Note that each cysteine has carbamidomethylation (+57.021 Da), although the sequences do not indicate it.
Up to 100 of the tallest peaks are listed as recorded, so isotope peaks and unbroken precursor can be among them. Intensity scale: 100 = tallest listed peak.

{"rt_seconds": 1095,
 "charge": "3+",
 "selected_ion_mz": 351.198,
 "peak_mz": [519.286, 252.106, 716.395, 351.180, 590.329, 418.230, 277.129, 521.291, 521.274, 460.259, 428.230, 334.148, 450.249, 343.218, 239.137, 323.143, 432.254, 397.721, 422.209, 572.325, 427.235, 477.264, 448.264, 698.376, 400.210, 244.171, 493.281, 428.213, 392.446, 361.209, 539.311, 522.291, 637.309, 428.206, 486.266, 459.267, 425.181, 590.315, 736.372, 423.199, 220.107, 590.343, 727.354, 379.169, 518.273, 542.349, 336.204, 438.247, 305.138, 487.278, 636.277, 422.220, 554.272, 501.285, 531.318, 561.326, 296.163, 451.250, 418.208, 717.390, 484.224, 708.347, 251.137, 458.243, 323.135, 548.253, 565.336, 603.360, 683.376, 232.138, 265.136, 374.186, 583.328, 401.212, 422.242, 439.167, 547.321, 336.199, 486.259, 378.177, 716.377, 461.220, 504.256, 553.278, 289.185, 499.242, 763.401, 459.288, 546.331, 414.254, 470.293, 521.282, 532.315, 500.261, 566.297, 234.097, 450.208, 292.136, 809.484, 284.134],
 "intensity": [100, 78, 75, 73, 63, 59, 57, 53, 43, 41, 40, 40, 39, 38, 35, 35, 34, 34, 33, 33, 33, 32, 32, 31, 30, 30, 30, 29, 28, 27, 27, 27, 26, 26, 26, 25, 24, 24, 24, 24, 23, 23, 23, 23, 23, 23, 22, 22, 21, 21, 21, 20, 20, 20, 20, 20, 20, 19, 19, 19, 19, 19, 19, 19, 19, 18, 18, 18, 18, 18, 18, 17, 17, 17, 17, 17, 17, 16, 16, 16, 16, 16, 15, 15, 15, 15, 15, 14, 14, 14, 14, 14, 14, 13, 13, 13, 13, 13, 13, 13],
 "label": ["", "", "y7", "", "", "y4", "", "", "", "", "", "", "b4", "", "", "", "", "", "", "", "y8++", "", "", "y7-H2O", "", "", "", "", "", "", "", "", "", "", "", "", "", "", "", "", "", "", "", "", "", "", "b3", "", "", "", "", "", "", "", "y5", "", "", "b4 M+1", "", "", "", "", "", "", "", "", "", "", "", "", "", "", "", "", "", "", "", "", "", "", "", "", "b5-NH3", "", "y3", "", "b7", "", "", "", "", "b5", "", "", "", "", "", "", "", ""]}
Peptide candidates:
- VVHNALEAAK (fairly confident)
Calculated monoisotopic mass: 1050.5822 Da
Explained intensity: 14%
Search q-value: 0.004
Source protein: Ornithine carbamoyltransferase (NEF87_004675, A0ABY6HXZ8)
Protein positions: 212-221
Taxon: Candidatus Lokiarchaeum
Observed mass: 1050.572 Da

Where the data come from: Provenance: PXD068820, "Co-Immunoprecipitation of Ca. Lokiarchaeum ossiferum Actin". Taxonomy: Candidatus Lokiarchaeum ossiferum. The proteins underwent trypsin digestion. Instrument | timsTOF HT.